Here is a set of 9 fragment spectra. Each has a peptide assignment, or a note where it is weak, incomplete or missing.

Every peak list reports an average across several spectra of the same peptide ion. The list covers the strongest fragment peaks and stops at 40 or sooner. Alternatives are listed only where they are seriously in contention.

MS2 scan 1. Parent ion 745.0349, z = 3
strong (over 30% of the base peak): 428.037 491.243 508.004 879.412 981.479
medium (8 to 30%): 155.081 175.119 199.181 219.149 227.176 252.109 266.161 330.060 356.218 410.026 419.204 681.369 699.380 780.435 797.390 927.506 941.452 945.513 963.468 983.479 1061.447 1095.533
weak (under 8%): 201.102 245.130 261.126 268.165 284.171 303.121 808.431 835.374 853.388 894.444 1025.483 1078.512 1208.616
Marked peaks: 199.181 = a2 | 227.176 = b2 | 266.161 = y2-18 | 268.165 = PGI internal | 284.171 = y2 | 356.218 = b3 | 681.369 = y6-98 | 780.435 = y7-98 | 927.506 = y8-98 | 941.452 = b8 | 1025.483 = y8 | 1078.512 = b10-17 | 1095.533 = b10 | 1208.616 = b11
Possible sequences:
- LLELNENDPGIFVTQS[Phospho]VHK (toss-up, 55%)
- LLELNENDPGIFVT[Phospho]QSVHK (long shot, 35%)
The peaks do not settle the modification site.

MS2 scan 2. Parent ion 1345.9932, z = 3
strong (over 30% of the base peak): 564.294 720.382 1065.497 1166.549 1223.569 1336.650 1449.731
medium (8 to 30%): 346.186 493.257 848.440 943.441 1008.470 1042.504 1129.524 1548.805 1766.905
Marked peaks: 346.186 = y3 | 493.257 = y4 | 564.294 = y5 | 720.382 = y7 | 848.440 = y9 | 943.441 = b9 | 1008.470 = y10 | 1042.504 = b10 | 1065.497 = y11 | 1129.524 = b11 | 1166.549 = y12 | 1223.569 = y13 | 1336.650 = y14 | 1449.731 = y15 | 1548.805 = y16 | 1766.905 = y18
Possible sequences:
- LANDANC[Carbamidomethyl]LAVSEAVDGAAAGAQTVFAVIIGTGC[Carbamidomethyl]GAGVAFNGR (very likely, 90%)

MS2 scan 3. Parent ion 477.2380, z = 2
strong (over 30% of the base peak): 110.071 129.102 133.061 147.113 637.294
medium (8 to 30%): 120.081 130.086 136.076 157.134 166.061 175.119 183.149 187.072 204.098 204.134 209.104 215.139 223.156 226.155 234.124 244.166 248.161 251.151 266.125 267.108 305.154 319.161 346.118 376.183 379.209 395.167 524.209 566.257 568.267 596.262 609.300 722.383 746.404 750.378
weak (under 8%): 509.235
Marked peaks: 110.071 = immonium H | 133.061 = y1 | 187.072 = y2-17 | 204.098 = y2 | 215.139 = a2 | 266.125 = HGA internal | 267.108 = EH internal | 379.209 = HGAL internal | 395.167 = EHGA internal | 509.235 = b4 | 566.257 = b5 | 609.300 = a6 | 637.294 = b6 | 722.383 = a7 | 750.378 = b7
Possible sequences:
- LEEHGALAN (near certain, 99%)

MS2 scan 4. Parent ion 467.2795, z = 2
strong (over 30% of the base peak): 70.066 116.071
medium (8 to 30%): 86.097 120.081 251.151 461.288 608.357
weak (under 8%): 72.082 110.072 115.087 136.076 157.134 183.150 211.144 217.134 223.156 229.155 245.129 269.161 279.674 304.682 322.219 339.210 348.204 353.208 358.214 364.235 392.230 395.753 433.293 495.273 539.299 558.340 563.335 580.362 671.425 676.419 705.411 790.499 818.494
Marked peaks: 70.066 = immonium P | 86.097 = immonium L/I | 110.072 = immonium H | 116.071 = y1 | 211.144 = y2-18 | 229.155 = y2 | 348.204 = HPL internal | 353.208 = b6^2+ | 358.214 = b3 | 461.288 = HPLL internal | 495.273 = b4 | 705.411 = b6 | 790.499 = a7 | 818.494 = b7
Possible sequences:
- KTQHPLLP (near certain, 98%)

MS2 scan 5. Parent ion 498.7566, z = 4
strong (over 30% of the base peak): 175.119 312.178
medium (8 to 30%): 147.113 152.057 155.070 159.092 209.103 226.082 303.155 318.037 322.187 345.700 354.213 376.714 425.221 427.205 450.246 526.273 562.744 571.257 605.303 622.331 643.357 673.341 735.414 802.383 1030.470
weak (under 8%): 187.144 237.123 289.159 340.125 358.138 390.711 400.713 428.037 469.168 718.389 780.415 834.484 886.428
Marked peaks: 175.119 = y1 | 303.155 = b5-17^2+ | 312.178 = y2 | 340.125 = NNE-18 internal | 358.138 = NNE internal | 427.205 = y3 | 526.273 = y4 | 571.257 = y9-17^2+ | 605.303 = b5-17 | 622.331 = b5 | 673.341 = y5 | 718.389 = b6-17 | 735.414 = b6 | 802.383 = y6 | 834.484 = b7 | 1030.470 = y8
Possible sequences:
- KHELNIVQNNEFVDHR (near certain, 99%)

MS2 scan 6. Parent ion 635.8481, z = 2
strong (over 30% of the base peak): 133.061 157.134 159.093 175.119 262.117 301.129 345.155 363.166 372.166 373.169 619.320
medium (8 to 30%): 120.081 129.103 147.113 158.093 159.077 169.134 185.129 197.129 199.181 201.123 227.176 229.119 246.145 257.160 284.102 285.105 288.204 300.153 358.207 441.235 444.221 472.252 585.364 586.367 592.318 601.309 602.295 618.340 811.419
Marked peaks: 133.061 = y1 | 199.181 = a2 | 227.176 = b2 | 229.119 = y2-17 | 246.145 = y2 | 811.419 = b8-18
Possible sequences:
- LIDETGVTPVIN (very likely, 90%)

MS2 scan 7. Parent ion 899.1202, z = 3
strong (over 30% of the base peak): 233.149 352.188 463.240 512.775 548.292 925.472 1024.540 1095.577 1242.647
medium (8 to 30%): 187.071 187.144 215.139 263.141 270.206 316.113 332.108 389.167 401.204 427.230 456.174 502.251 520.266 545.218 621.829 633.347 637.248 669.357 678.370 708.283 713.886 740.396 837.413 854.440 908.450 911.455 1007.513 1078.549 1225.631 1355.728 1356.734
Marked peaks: 187.071 = GE internal | 215.139 = y2-18 | 233.149 = y2 | 316.113 = DEA internal | 332.108 = SDE internal | 389.167 = TGET internal | 401.204 = y4-18 | 427.230 = b5 | 502.251 = y5-18 | 520.266 = y5 | 633.347 = y6 | 669.357 = b7 | 740.396 = b8 | 837.413 = b9-17 | 854.440 = b9 | 908.450 = b10-17 | 925.472 = b10 | 1007.513 = b11-17 | 1024.540 = b11 | 1078.549 = b12-17 | 1095.577 = b12 | 1225.631 = b13-17 | 1242.647 = b13 | 1355.728 = b14 | 1356.734 = b14 13C
Possible sequences:
- LGGAQEIANAVAFLASDEAAYITGETL (very likely, 90%)

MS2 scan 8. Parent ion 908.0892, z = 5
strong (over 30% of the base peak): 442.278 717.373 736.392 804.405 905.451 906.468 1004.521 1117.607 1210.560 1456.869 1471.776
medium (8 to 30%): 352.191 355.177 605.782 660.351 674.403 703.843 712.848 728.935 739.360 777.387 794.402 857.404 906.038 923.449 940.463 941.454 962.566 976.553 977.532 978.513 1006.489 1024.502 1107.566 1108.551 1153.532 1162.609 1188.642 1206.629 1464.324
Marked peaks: 355.177 = PWA internal | 442.278 = y4 | 605.782 = b11^2+ | 660.351 = y6 | 703.843 = b13-18^2+ | 712.848 = b13^2+ | 717.373 = y7 | 736.392 = y14^2+ | 739.360 = b14-18^2+ | 794.402 = b7 | 804.405 = y8 | 905.451 = y9 | 906.468 = y9 13C | 923.449 = b8 | 1004.521 = y10 | 1006.489 = b9-18 | 1024.502 = b9 | 1117.607 = y11 | 1153.532 = b10 | 1188.642 = y12 | 1210.560 = b11 | 1471.776 = y14
Possible sequences:
- LEHIEATETEGITALPGAIALLSHLN[Deamidated]KAGIPWAIVTSGSMPVAR (very likely, 90%)

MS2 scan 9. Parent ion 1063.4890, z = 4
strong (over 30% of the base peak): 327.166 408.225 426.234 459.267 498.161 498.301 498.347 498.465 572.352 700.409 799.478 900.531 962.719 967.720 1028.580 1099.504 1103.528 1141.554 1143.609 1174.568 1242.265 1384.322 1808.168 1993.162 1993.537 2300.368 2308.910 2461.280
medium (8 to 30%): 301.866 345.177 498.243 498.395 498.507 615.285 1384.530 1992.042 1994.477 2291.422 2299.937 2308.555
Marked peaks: 459.267 = y4 | 572.352 = y5 | 700.409 = y6 | 799.478 = y7 | 900.531 = y8 | 1028.580 = y9 | 1099.504 = b21^2+ | 1143.609 = y10
Possible sequences:
- LAAAT[Phospho]T[Phospho]VNGGTVHFKGEVVNAAC[Carbamidomethyl]AVDAGS[Phospho]VDQTVQLGQVR (long shot, 20%)
- LAAATT[Phospho]VNGGT[Phospho]VHFKGEVVNAAC[Carbamidomethyl]AVDAGS[Phospho]VDQTVQLGQVR (long shot, 20%)
- LAAAT[Phospho]TVNGGT[Phospho]VHFKGEVVNAAC[Carbamidomethyl]AVDAGS[Phospho]VDQTVQLGQVR (long shot, 15%)
The peaks do not settle the modification site.

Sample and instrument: Biological source: Escherichia coli. Acquired with HCD fragmentation.